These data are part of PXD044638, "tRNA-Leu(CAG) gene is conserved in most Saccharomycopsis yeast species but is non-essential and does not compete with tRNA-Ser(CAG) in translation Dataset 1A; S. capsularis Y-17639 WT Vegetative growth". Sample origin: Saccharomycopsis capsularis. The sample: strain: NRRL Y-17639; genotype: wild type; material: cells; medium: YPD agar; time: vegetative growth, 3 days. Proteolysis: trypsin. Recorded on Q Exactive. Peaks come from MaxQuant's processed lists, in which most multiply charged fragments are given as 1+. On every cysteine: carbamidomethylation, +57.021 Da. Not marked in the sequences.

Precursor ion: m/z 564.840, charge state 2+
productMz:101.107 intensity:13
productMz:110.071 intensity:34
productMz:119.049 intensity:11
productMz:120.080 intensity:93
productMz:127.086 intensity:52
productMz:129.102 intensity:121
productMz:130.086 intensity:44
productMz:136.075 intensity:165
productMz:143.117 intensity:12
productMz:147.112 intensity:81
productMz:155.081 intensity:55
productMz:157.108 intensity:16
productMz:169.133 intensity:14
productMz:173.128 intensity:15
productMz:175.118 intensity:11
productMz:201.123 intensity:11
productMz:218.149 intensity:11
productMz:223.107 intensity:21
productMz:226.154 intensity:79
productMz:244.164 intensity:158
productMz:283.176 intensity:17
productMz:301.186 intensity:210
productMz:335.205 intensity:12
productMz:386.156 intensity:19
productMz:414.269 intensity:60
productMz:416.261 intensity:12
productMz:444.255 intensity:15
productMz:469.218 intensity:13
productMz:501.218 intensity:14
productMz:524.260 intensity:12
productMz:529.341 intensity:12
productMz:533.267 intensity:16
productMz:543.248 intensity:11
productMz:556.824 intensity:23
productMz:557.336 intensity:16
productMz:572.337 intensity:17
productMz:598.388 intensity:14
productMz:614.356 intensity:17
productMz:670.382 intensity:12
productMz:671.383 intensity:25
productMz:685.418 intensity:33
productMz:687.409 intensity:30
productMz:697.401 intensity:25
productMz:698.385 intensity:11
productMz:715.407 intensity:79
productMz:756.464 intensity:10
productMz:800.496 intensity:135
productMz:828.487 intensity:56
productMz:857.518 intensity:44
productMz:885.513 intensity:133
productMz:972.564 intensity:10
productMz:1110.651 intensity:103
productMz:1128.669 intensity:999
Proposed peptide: RSSIIGTIGPK
Confidence: very high, 99%
Alternatives: n/a
Mods: none | Explained intensity: 75% | Bond coverage: 8 of 10 | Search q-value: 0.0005 | Protein match: Pyruvate kinase (DASC09_000290, A0AAV5QDD5) | Measured neutral mass: 1127.665 Da
Fragment annotation: 147.112 -> y1, 244.164 -> y2, 301.186 -> y3, 414.269 -> y4, 572.337 -> y6, 685.418 -> y7, 972.564 -> y10, 444.255 -> b4, 557.336 -> b5, 614.356 -> b6, 715.407 -> b7, 828.487 -> b8, 885.513 -> b9, 129.102 -> y1-H2O, 130.086 -> y1-NH3, 226.154 -> y2-H2O, 283.176 -> y3-H2O, 697.401 -> b7-H2O, 698.385 -> b7-NH3, 416.261 -> a4, 529.341 -> a5, 687.409 -> a7, 800.496 -> a8, 857.518 -> a9, 1128.669 -> precursor, 101.107 -> imm. K